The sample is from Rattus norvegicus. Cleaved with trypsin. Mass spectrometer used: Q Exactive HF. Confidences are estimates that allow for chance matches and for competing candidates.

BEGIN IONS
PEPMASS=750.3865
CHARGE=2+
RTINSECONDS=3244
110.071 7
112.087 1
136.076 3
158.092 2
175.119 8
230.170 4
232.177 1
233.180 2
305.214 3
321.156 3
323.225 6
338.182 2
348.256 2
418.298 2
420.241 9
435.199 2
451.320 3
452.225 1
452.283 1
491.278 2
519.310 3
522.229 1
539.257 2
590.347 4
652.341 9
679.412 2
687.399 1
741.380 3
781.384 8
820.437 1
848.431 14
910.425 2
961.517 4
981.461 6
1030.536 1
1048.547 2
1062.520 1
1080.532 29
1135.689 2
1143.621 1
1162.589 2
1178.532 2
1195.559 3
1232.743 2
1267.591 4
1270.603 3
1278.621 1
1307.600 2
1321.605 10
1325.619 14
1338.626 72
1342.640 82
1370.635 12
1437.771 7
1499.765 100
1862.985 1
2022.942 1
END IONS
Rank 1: [+304.2071]-DVAEEISNYR
Confidence: very strong, 99%
Mods: a TMTpro tag on the N-terminus
Theoretical neutral mass: 1498.7588 Da
Mass error: -0.3 ppm
Intensity explained: 47%
Backbone bonds with an ion: 9 of 9
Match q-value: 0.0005
From protein: Spectrin beta chain (Sptbn1, A6JQC5)
Protein positions: 788-797
Species: Rattus norvegicus
Neutral mass: 1498.758 Da
Order not shown by the fragments: none
Peak assignments:
ion	m/z
y1	175.119
y2	338.182
y3	452.225
y4	539.257
y5	652.341
y6	781.384
y7	910.425
y8	981.461
y9	1080.532
b1	420.241
b2	519.310
b3	590.347
b5	848.431
b6	961.517
b7	1048.547
b8	1162.589
y1-NH3	158.092
y2-NH3	321.156
y3-NH3	435.199
y4-NH3	522.229
y9-H2O	1062.520
b7-H2O	1030.536
a5	820.437
precursor-H2O++	741.380
precursor	1499.765
imm. R-NH3	112.087
imm. Y	136.076
cleaved tag	305.214